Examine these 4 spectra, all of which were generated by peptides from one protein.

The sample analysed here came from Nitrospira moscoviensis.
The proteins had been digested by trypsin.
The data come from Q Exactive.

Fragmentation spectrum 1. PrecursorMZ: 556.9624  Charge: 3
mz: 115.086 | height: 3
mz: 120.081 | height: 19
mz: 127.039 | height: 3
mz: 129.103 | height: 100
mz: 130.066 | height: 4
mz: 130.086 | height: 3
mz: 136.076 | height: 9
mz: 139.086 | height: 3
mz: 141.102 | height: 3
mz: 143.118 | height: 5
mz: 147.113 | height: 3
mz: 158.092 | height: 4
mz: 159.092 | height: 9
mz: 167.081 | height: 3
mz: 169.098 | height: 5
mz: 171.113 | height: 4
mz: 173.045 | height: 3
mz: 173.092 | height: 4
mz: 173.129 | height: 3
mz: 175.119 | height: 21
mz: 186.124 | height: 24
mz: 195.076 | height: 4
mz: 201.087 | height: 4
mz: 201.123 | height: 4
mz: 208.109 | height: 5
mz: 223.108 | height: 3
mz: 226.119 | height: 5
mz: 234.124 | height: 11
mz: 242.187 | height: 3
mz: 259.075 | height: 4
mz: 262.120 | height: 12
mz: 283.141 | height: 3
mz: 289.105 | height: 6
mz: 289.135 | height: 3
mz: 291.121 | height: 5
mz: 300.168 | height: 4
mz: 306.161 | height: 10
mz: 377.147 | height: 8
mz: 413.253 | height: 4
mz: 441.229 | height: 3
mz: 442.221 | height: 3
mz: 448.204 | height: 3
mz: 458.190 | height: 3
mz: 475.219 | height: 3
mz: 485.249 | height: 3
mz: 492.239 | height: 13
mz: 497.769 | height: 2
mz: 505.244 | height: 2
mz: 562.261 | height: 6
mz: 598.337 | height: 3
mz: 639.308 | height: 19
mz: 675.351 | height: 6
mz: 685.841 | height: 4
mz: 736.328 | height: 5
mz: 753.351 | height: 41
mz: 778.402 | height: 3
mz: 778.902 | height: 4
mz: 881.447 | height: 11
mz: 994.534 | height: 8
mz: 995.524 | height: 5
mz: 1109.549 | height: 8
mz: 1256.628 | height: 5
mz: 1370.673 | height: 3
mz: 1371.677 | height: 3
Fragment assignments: 175.12 = y1, 306.16 = y2, 492.24 = y3, 639.31 = y4, 753.35 = y5, 881.45 = y6, 441.23 = y6++, 994.53 = y7, 497.77 = y7++, 1109.55 = y8, 1256.63 = y9, 1370.67 = y10, 685.84 = y10++, 778.40 = y12++, 171.11 = b2, 413.25 = b4, 675.35 = b6, 158.09 = y1-NH3, 289.14 = y2-NH3, 475.22 = y3-NH3, 736.33 = y5-NH3, 141.10 = b3-H2O++, 143.12 = a2, 186.12 = int(GK), 234.12 = int(NF-CO), 242.19 = int(LK), 262.12 = int(NF), 300.17 = int(GKN), 377.15 = int(NFD), 505.24 = int(KNFD), 120.08 = immonium F, 159.09 = immonium W, 778.90 = y12++ 13C, 1371.68 = y10 13C
Potential peptides:
1. IGKNFDLKNFWMR, probability 0.99

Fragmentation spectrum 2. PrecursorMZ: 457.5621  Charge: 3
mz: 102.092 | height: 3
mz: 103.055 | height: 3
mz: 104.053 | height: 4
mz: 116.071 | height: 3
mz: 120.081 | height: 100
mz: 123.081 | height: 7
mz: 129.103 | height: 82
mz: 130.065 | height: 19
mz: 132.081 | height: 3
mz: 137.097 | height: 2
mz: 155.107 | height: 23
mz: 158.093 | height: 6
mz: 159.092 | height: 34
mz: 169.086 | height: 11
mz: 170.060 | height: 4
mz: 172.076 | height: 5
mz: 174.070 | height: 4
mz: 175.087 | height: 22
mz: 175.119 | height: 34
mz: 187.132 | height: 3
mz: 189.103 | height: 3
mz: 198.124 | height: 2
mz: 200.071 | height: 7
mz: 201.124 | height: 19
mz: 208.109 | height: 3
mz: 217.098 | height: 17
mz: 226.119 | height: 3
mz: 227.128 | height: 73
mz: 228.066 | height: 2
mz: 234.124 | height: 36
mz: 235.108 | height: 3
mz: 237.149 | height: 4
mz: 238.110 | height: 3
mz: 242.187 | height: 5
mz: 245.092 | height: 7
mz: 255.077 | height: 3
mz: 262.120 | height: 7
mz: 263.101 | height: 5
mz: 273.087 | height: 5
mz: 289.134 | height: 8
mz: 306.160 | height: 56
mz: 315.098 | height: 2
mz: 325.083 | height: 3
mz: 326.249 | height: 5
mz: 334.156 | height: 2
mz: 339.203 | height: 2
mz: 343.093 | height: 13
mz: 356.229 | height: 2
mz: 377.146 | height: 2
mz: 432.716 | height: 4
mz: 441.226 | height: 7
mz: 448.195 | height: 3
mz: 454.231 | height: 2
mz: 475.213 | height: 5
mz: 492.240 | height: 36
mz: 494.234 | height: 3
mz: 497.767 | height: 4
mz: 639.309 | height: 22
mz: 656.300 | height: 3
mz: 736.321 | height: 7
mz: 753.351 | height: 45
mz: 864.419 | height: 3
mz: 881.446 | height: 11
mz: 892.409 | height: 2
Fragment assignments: 175.12 = y1, 306.16 = y2, 492.24 = y3, 639.31 = y4, 753.35 = y5, 881.45 = y6, 441.23 = y6++, 497.77 = y7++, 262.12 = b2, 377.15 = b3, 158.09 = y1-NH3, 289.13 = y2-NH3, 475.21 = y3-NH3, 238.11 = y3-NH3++, 736.32 = y5-NH3, 864.42 = y6-NH3, 432.72 = y6-NH3++, 245.09 = b2-NH3, 234.12 = a2, 235.11 = int(FD-CO), 242.19 = int(LK), 263.10 = int(FD), 334.16 = int(FW), 356.23 = int(LKN), 448.20 = int(NFW), 104.05 = immonium M, 120.08 = immonium F, 159.09 = immonium W
Potential peptides:
1. NFDLKNFWMR, probability 0.99

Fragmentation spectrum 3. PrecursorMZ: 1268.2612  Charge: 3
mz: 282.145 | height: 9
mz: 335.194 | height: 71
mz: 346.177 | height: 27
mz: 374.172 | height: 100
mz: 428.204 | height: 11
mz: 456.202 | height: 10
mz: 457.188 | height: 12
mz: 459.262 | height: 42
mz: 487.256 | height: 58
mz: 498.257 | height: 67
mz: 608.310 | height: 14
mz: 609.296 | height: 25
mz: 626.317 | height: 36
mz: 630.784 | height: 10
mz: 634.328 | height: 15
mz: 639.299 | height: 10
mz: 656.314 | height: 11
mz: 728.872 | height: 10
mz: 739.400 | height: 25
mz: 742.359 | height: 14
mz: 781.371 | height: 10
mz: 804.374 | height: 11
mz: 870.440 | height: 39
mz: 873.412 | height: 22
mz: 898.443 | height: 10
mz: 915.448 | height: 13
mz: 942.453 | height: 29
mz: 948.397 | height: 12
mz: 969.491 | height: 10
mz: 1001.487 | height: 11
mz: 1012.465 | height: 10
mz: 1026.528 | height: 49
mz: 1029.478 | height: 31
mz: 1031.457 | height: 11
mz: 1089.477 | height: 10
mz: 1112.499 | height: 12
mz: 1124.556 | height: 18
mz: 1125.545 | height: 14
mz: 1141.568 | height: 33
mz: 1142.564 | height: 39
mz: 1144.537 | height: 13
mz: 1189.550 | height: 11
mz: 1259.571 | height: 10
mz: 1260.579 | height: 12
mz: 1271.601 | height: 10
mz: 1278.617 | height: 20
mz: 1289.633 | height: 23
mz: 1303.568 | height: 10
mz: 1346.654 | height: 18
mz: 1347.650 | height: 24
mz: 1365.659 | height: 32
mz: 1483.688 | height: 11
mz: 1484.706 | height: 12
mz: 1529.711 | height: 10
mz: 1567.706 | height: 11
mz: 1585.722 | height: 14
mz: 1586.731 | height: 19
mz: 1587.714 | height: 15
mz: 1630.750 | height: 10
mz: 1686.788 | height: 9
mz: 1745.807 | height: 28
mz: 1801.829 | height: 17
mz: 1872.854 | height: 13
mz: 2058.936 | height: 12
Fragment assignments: 335.19 = y3, 498.26 = y4, 626.32 = y5, 739.40 = y6, 870.44 = y7, 1026.53 = y9, 1141.57 = y10, 1278.62 = y11, 1365.66 = y12, 1585.72 = y14, 1686.79 = y15, 374.17 = b3, 487.26 = b4, 634.33 = b5, 942.45 = b8, 1029.48 = b9, 1142.56 = b10, 1289.63 = b11, 1346.65 = b12, 742.36 = b13++, 1745.81 = b15, 873.41 = b15++, 608.31 = y5-H2O, 609.30 = y5-NH3, 1347.65 = y12-H2O, 1567.71 = y14-H2O, 1012.47 = b9-NH3, 1124.56 = b10-H2O, 1125.55 = b10-NH3, 346.18 = a3, 459.26 = a4, 1001.49 = a9, 456.20 = int(FGNH), 1586.73 = y14 13C
Potential peptides:
1. [-17.0265]-QYVIFGNHSLFGHFDWANTGYSHDGVMLQYSTK, probability 0.99

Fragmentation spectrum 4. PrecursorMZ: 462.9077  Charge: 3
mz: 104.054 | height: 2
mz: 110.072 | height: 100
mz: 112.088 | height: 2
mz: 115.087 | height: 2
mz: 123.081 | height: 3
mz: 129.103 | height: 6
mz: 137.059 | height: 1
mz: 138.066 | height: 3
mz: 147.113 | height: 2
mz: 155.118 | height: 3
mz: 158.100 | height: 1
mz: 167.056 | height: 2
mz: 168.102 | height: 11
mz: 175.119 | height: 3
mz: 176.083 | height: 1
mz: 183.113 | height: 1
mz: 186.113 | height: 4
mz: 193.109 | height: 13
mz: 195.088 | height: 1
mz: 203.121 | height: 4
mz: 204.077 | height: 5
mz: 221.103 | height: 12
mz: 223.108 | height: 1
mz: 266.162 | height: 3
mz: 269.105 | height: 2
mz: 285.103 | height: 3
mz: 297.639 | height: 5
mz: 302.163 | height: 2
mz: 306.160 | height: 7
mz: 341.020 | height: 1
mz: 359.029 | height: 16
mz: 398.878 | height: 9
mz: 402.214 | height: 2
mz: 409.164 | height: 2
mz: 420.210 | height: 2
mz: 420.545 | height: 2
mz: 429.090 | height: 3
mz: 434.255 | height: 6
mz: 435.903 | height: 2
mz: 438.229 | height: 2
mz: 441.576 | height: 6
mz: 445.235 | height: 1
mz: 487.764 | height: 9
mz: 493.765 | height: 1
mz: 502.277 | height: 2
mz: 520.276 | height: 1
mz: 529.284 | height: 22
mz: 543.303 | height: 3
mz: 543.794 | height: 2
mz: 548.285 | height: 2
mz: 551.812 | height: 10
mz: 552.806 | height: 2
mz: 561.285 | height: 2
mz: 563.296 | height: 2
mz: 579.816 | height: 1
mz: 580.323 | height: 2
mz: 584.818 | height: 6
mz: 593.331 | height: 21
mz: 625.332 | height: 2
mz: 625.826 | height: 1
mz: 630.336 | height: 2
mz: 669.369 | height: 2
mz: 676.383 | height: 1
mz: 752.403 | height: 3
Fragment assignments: 147.11 = y1, 434.26 = y3, 563.30 = y4, 676.38 = y5, 502.28 = y8++, 551.81 = y9++, 625.33 = y10++, 285.10 = b2, 221.10 = b4++, 129.10 = y1-H2O, 493.77 = y8-NH3++, 543.30 = y9-NH3++, 593.33 = y10-CH4SO++, 441.58 = precursor-CH4SO+++, 104.05 = immonium M, 110.07 = immonium H, 112.09 = immonium R-NH3
Potential peptides:
1. HM[+15.9949]VGNRIEMRK, probability 0.99

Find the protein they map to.
Alginate export domain-containing protein (NITMOv2_4425, A0A0K2GIM6).

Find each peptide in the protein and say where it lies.
IGKNFDLKNFWMR (68-80), NFDLKNFWMR (71-80), QYVIFGNHSLFGHFDWANTGYSHDGVMLQYSTK (220-252), HMVGNRIEMRK (344-354).

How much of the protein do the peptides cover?
57 of its 568 residues (10%).